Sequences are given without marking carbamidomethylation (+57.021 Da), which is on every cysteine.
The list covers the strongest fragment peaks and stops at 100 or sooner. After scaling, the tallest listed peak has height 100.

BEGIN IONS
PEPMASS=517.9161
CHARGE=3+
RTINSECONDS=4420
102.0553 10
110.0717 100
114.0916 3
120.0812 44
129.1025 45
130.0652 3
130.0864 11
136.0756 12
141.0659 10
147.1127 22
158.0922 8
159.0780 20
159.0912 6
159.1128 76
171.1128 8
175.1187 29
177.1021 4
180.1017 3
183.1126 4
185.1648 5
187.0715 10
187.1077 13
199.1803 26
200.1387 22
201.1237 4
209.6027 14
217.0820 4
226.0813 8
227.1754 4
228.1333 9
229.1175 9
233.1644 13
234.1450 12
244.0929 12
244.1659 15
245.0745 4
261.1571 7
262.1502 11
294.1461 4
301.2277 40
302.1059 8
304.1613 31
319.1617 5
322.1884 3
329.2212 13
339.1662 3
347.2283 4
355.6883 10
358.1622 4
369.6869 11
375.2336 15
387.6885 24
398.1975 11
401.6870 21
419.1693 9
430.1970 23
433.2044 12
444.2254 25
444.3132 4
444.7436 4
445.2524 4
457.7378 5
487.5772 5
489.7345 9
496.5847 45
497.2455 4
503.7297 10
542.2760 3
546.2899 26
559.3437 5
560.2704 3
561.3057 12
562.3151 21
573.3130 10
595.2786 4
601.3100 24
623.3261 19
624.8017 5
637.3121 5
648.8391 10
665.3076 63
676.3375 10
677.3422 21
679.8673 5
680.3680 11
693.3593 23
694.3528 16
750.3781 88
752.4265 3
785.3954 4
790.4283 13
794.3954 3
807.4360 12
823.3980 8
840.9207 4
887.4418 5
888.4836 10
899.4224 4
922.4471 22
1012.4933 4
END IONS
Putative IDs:
- M(ox)RDVFHGFLEER | 0.99
Mods: oxidation on M1 | Formula: C68H102N20O20S | Calculated mass: 1550.7300 Da | Explained intensity: 44% | Bond coverage: 8 of 11 | Precursor neutral mass: 1550.726 Da
Labelled peaks:
175.1187: y1
304.1613: y2
433.2044: y3
546.2899: y4
693.3593: y5
750.3781: y6
887.4418: y7
444.2254: y7++
419.1693: b3
665.3076: b5
401.6870: b6++
430.1970: b7++
503.7297: b8++
560.2704: b9++
624.8017: b10++
158.0922: y1-NH3
676.3375: y5-NH3
694.3528: y11-NH3++
601.3100: b5-CH4SO
637.3121: a5
496.5847: prec-CH4SO+++
102.0553: immonium E
110.0717: immonium H
120.0812: immonium F

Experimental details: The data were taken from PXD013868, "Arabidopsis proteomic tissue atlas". The sample was taken from Arabidopsis thaliana. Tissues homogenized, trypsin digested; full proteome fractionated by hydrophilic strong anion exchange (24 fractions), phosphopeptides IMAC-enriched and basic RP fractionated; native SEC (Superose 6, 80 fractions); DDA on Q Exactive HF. Conditions of this sample: strain: Columbia-0; genotype: wild type. Peptides were produced with trypsin as the protease. The measurements used Q Exactive HF as the mass spectrometer and HCD for fragmentation.